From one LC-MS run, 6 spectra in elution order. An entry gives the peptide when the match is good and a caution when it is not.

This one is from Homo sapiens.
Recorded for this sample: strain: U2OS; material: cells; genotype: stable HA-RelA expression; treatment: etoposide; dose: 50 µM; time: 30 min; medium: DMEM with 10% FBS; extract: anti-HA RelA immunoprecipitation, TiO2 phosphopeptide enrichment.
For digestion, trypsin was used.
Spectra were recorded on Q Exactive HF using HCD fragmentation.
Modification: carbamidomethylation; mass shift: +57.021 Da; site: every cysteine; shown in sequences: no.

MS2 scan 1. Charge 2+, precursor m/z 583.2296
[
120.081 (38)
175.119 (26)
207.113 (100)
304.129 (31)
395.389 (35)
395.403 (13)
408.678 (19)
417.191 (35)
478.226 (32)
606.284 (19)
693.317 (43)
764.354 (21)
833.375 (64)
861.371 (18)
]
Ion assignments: 207.11 is a2; 833.38 is y8-98; 693.32 is y6; 120.08 is imm F; 417.19 is y8-98(2+); 478.23 is y4; 304.13 is b3-98; 175.12 is y1; 764.35 is y7; 606.28 is y5
Candidates: {"SFS[+79.9663]ASQSTDR": "firm"}
Molecular formula: C43H69N14O22P; Intensity explained: 83%; Backbone bonds with an ion: 5 of 9; Source protein: Zinc finger and BTB domain-containing protein 21 (ZBTB21, Q9ULJ3)

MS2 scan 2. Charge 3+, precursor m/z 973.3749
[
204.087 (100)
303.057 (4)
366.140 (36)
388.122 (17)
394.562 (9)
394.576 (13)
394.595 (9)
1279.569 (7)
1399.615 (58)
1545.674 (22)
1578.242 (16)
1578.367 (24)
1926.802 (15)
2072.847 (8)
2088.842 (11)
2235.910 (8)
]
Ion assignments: none made
Candidates: no reliable match

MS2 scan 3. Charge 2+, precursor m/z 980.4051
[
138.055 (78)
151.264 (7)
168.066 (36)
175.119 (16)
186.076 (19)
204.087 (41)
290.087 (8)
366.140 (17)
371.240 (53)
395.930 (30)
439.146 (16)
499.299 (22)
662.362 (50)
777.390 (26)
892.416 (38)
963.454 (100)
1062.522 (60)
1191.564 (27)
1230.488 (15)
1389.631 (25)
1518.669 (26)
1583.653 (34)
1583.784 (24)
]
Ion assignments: 963.45 is y8; 1062.52 is y9; 371.24 is y3; 662.36 is y5; 892.42 is y7; 1191.56 is y10; 777.39 is y6; 1518.67 is y13-98; 1389.63 is y12-98; 499.30 is y4; 175.12 is y1
Candidates: {"ASGQES[+79.9663]EEVADDYQPVR": "firm"}
Molecular formula: C77H119N22O36P; Intensity explained: 58%; Backbone bonds with an ion: 9 of 16; Source protein: E3 ubiquitin-protein ligase RNF168 (RNF168, Q8IYW5)

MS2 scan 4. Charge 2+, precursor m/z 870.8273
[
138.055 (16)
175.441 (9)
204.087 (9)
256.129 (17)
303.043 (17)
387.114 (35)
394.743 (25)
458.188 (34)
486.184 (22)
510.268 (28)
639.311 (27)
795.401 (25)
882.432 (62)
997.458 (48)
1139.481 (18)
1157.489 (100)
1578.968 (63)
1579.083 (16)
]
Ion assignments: 1157.49 is y10; 882.43 is y8; 997.46 is y9; 387.11 is b4-98; 510.27 is y4; 639.31 is y5; 795.40 is y7; 486.18 is b5-98; 1139.48 is y10-18
Candidates: {"DSDS[+79.9663]VCDSGVETSFR": "fair", "DS[+79.9663]DSVCDSGVETSFR": "speculative"}
Source protein: Nuclear factor NF-kappa-B p105 subunit (NFKB1, P19838)

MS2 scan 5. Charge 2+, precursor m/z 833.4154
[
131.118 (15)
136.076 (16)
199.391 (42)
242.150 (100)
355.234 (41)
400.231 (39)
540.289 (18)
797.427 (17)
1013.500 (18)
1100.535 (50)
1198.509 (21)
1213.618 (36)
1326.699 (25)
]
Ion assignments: 242.15 is b2; 1100.54 is y11-98; 355.23 is b3; 400.23 is y3; 1213.62 is y12-98; 1326.70 is y13-98; 1198.51 is y11; 540.29 is y5-98; 1013.50 is y10-98; 797.43 is y8-98
Candidates: {"IQIISTDSAVAS[+79.9663]PQR": "firm"}
Molecular formula: C67H117N20O27P; Intensity explained: 83%; Backbone bonds with an ion: 4 of 14; Source protein: Nuclear receptor subfamily 2 group C member 2 (NR2C2, P49116)

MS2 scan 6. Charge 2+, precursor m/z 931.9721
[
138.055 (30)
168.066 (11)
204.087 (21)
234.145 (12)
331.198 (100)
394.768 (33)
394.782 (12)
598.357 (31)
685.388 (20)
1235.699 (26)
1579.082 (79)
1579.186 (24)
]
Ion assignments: 331.20 is y3; 598.36 is y6; 1235.70 is y13-98; 685.39 is y7; 234.15 is y2
Candidates: {"GGTSQVGS[+79.9663]PTLLSPAVPSK": "fair", "GGTSQVGSPT[+79.9663]LLSPAVPSK": "speculative"}
Source protein: Structure-specific endonuclease subunit SLX4 (SLX4, Q8IY92)